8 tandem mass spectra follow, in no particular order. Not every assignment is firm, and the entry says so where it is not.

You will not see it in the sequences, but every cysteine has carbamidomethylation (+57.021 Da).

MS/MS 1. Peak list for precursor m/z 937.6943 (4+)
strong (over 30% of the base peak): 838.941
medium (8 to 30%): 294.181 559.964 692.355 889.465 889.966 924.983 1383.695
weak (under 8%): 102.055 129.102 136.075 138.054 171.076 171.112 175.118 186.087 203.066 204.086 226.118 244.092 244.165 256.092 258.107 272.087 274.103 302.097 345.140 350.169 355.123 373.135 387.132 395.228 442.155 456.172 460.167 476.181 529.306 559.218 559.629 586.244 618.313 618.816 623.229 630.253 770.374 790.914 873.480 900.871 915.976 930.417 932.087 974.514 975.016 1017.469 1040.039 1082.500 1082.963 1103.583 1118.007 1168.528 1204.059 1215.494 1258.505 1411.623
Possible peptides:
1. DSSTSYTETKDPSSGQEVATPPVPQLQVCEPKER | 0.90
Monoisotopic mass: 3746.7581 Da; Bond coverage: 9 of 33; Precursor neutral mass: 3746.748 Da
Ions assigned: 175.118 y1 | 529.306 y4 | 1383.695 y11 | 692.355 y11++ | 838.941 y14++ | 559.629 y14+++ | 889.465 y15++ | 924.983 y16++ | 974.514 y17++ | 203.066 b2 | 1215.494 b11 | 900.871 b17++ | 915.976 y16-H2O++ | 272.087 b3-H2O | 373.135 b4-H2O | 460.167 b5-H2O | 623.229 b6-H2O | 171.112 internal VA | 186.087 internal GQ | 226.118 internal PQ | 258.107 internal QE | 294.181 internal PPV | 387.132 internal CEP | 395.228 internal TPPV | 586.244 internal PSSGQE | 102.055 immonium E | 136.075 immonium Y | 559.964 y14+++ 13C | 889.966 y15++ 13C | 975.016 y17++ 13C

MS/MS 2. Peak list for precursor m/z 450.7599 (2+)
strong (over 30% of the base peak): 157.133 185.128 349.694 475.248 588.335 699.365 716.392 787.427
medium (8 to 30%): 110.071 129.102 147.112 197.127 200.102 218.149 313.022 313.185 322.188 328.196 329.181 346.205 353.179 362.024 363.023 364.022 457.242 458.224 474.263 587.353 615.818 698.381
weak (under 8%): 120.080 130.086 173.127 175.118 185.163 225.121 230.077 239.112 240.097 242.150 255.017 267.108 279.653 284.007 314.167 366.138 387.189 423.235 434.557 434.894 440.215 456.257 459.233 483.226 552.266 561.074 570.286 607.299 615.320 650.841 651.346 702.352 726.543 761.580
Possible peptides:
1. LAQIQ[Deamidated]QAK | 0.80
2. LAQ[Deamidated]IQQAK | 0.15
Precursor neutral mass: 899.505 Da
Ions assigned, taking the likeliest candidate: 147.112 y1 | 218.149 y2 | 346.205 y3 | 475.248 y4 | 588.335 y5 | 716.392 y6 | 787.427 y7 | 185.128 b2 | 313.185 b3 | 129.102 y1-H2O | 130.086 y1-NH3 | 328.196 y3-H2O | 329.181 y3-NH3 | 458.224 y4-NH3 | 699.365 y6-NH3 | 157.133 a2 | 200.102 internal AQ | 242.150 internal QI

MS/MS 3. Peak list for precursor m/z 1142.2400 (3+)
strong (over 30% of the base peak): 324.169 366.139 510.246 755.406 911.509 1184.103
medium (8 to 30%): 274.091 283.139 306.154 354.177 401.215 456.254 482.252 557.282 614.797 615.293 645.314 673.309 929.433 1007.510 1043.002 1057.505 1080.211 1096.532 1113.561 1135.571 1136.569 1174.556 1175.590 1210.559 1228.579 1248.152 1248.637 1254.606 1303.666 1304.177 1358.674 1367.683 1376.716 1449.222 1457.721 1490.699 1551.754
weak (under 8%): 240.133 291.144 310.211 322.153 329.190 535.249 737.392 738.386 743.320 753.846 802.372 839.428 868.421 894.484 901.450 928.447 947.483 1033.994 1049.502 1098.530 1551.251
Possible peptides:
1. SVHWYQQKPGQAPVLVVYDDSDRPSGIPER as its M+1 isotope | 0.90
Monoisotopic mass: 3422.7008 Da; Bond coverage: 13 of 29; Precursor neutral mass: 3423.698 Da (M+1 peak)
Ions assigned: 401.215 y3 | 755.406 y7 | 911.509 y8 | 456.254 y8++ | 1113.561 y10 | 557.282 y10++ | 1228.579 y11 | 614.797 y11++ | 753.846 y13++ | 1007.510 y18++ | 1135.571 y21++ | 1184.103 y22++ | 1248.152 y23++ | 1457.721 y26++ | 324.169 b3 | 510.246 b4 | 673.309 b5 | 929.433 b7 | 1057.505 b8 | 737.392 y7-H2O | 738.386 y7-NH3 | 894.484 y8-NH3 | 1096.532 y10-NH3 | 1210.559 y11-H2O | 1098.530 y20-NH3++ | 1175.590 y22-NH3++ | 1303.666 y24-NH3++ | 1367.683 y25-NH3++ | 1449.222 y26-NH3++ | 306.154 b3-H2O | 1136.569 b9-H2O | 1490.699 b13-NH3 | 1551.754 b28-H2O++ | 482.252 a4 | 645.314 a5 | 283.139 internal PGQ | 310.211 internal PVL | 354.177 internal PGQA | 615.293 y11++ 13C | 1304.177 y24-NH3++ 13C

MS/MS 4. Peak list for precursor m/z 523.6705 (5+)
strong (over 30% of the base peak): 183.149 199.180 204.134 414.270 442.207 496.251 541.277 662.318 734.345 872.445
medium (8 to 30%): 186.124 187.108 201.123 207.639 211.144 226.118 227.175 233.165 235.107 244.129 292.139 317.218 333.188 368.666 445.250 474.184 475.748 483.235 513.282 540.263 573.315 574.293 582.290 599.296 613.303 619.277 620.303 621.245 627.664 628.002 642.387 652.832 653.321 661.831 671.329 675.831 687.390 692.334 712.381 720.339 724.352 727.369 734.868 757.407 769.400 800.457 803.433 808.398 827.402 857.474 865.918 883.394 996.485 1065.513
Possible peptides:
1. KDN[Deamidated]DFIYHDRVPDLKDLDPIGK | 0.90
Monoisotopic mass: 2613.3075 Da; Bond coverage: 10 of 21; Precursor neutral mass: 2613.316 Da
Ions assigned: 204.134 y2 | 317.218 y3 | 414.270 y4 | 207.639 y4++ | 642.387 y6 | 757.407 y7 | 573.315 y15+++ | 627.664 y16+++ | 244.129 b2 | 474.184 b4 | 621.245 b5 | 734.345 b6 | 186.124 y2-H2O | 187.108 y2-NH3 | 226.118 b2-H2O | 628.002 y16+++ 13C

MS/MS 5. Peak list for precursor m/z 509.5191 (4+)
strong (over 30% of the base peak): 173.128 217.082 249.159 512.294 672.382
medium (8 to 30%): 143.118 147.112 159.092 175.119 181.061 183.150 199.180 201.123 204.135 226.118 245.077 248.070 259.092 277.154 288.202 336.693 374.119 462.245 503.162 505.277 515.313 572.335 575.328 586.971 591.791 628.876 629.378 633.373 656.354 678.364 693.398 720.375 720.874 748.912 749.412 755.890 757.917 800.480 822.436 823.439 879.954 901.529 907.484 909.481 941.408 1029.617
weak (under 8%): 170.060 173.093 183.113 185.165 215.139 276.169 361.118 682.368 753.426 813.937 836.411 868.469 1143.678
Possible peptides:
1. YIDQ[Deamidated]EELNKTKPIWTR | 0.98
Monoisotopic mass: 2034.0422 Da; Bond coverage: 14 of 15; Precursor neutral mass: 2034.047 Da
Ions assigned: 175.119 y1 | 276.169 y2 | 462.245 y3 | 575.328 y4 | 672.382 y5 | 336.693 y5++ | 800.480 y6 | 901.529 y7 | 1029.617 y8 | 515.313 y8++ | 1143.678 y9 | 572.335 y9++ | 628.876 y10++ | 693.398 y11++ | 757.917 y12++ | 822.436 y13++ | 879.954 y14++ | 586.971 y14+++ | 277.154 b2 | 748.912 y12-H2O++ | 749.412 y12-NH3++ | 813.937 y13-NH3++ | 249.159 a2 | 217.082 internal DQ[Deamidated]-CO | 245.077 internal DQ[Deamidated] | 259.092 internal Q[Deamidated]E | 374.119 internal DQ[Deamidated]E | 503.162 internal DQ[Deamidated]EE | 159.092 immonium W | 629.378 y10++ 13C

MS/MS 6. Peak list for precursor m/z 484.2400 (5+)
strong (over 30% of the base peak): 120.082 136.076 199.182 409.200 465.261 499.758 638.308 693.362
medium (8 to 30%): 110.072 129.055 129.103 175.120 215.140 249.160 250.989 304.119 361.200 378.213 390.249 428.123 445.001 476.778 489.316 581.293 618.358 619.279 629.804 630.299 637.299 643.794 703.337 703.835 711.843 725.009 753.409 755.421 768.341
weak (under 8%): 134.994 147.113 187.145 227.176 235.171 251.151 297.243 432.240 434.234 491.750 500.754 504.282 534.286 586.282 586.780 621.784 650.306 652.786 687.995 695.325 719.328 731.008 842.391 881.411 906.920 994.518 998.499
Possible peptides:
1. IIEIHQEMFNYNEHEVSKR as its M+1 isotope | 0.85
Monoisotopic mass: 2415.1641 Da; Bond coverage: 11 of 18; Precursor neutral mass: 2416.164 Da (M+1 peak)
Ions assigned: 175.120 y1 | 390.249 y3 | 489.316 y4 | 618.358 y5 | 755.421 y6 | 378.213 y6++ | 998.499 y8 | 499.758 y8++ | 581.293 y9++ | 638.308 y10++ | 711.843 y11++ | 227.176 b2 | 432.240 b7++ | 994.518 b8 | 629.804 y10-NH3++ | 703.337 y11-NH3++ | 199.182 a2 | 251.151 internal IH | 110.072 immonium H | 120.082 immonium F | 136.076 immonium Y | 630.299 y10-NH3++ 13C | 703.835 y11-NH3++ 13C

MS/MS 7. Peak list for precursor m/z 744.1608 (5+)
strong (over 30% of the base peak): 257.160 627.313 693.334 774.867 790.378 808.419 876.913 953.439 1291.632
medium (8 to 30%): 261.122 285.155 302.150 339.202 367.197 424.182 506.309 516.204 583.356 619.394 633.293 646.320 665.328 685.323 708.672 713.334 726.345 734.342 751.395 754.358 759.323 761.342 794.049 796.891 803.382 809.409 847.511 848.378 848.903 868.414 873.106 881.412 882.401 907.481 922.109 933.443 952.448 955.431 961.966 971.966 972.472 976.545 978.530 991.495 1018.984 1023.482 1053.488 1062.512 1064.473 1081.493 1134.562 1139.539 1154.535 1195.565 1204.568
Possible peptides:
1. RDEDKDKVGNVEYFGLGNSPGFPLQYYPYYGK as its M+1 isotope | 0.90
Monoisotopic mass: 3714.7631 Da; Bond coverage: 15 of 31; Precursor neutral mass: 3715.768 Da (M+1 peak)
Ions assigned: 367.197 y3 | 627.313 y5 | 790.378 y6 | 953.439 y7 | 1081.493 y8 | 1291.632 y10 | 646.320 y10++ | 796.891 y13++ | 516.204 b4 | 759.323 b6 | 693.334 b12++ | 774.867 b13++ | 876.913 b15++ | 961.966 b17++ | 1018.984 b18++ | 1062.512 b19++ | 708.672 b19+++ | 1139.539 b21++ | 1064.473 y8-NH3 | 1053.488 b19-H2O++ | 1204.568 b22-NH3++ | 261.122 internal YP | 285.155 internal LGN | 302.150 internal PGF | 339.202 internal PLQ | 665.328 internal PLQYY

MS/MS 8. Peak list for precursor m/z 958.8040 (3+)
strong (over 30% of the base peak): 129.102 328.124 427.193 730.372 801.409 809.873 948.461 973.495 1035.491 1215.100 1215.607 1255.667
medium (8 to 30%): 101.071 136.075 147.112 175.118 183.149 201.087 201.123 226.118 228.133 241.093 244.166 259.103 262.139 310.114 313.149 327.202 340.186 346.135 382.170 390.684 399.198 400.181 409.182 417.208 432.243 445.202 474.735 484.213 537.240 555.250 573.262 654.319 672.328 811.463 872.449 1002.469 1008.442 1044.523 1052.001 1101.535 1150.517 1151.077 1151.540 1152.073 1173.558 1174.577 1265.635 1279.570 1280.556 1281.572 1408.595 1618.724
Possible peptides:
1. SGGGSVGAVVVKQEPLEEDSPSSSSAGLDK as its M+1 isotope | 0.90
Monoisotopic mass: 2872.3938 Da; Bond coverage: 16 of 29; Precursor neutral mass: 2873.390 Da (M+1 peak)
Ions assigned: 147.112 y1 | 262.139 y2 | 432.243 y4 | 948.461 y10 | 474.735 y10++ | 1035.491 y11 | 1150.517 y12 | 1279.570 y13 | 1408.595 y14 | 1618.724 y16 | 809.873 y16++ | 1002.469 y19++ | 1052.001 y20++ | 1101.535 y21++ | 1151.077 y22++ | 1215.100 y24++ | 259.103 b4 | 346.135 b5 | 445.202 b6 | 573.262 b8 | 672.328 b9 | 1255.667 b14 | 129.102 y1-H2O | 241.093 b4-H2O | 328.124 b5-H2O | 427.193 b6-H2O | 484.213 b7-H2O | 555.250 b8-H2O | 654.319 b9-H2O | 417.208 a6 | 228.133 internal VGA | 327.202 internal VGAV | 340.186 internal EPL | 101.071 immonium Q | 1215.607 y24++ 13C

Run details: The sample under study is from Homo sapiens. The proteins had been digested by trypsin. Ions fragmented via HCD.